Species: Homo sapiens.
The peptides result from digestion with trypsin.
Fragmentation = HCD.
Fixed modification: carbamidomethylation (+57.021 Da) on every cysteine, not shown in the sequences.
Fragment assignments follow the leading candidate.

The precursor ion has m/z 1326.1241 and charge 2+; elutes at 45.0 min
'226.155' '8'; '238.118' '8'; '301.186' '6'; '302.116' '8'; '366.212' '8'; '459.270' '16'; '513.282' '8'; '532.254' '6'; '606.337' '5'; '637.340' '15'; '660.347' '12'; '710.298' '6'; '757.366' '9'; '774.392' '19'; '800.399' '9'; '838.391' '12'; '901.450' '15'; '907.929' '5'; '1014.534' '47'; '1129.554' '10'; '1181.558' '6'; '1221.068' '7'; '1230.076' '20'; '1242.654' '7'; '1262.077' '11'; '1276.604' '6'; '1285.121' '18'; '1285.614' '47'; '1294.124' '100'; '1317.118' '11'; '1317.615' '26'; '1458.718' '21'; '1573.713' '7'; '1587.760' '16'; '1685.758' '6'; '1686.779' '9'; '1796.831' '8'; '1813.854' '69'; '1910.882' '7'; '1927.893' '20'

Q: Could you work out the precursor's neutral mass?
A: Computed: 2650.234 Da. Method: (m/z − 1.00728) × 2.

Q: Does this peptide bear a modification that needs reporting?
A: Yes, the peptide carries oxidation on M4.

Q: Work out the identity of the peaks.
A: b(2) 226.155, int(PGM[Oxidation]) 302.116, b(4)-CH4SO 366.212, b(5)-CH4SO 513.282, y(5) 637.340, b(6)-CH4SO 660.347, int(PGM[Oxidation]FFN) 710.298, b(7)-CH4SO 774.392, y(6) 800.399, b(7) 838.391, y(7) 901.450, y(8) 1014.534, y(9) 1129.554, y(21)-CH4SO^2 1230.076, y(10) 1242.654, y(21)^2 1262.077, precursor-CH4SO^2 1294.124, precursor-H2O^2 1317.118, precursor-NH3^2 1317.615, y(12) 1458.718, b(14)-CH4SO 1573.713, y(13) 1587.760, y(15)-NH3 1796.831, y(15) 1813.854, y(16)-NH3 1910.882, y(16) 1927.893

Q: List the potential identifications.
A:
- KPGM[Oxidation]FFNPEESELDLTYGNRYK [99%]

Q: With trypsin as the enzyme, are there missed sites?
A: 1, C-terminal to R20.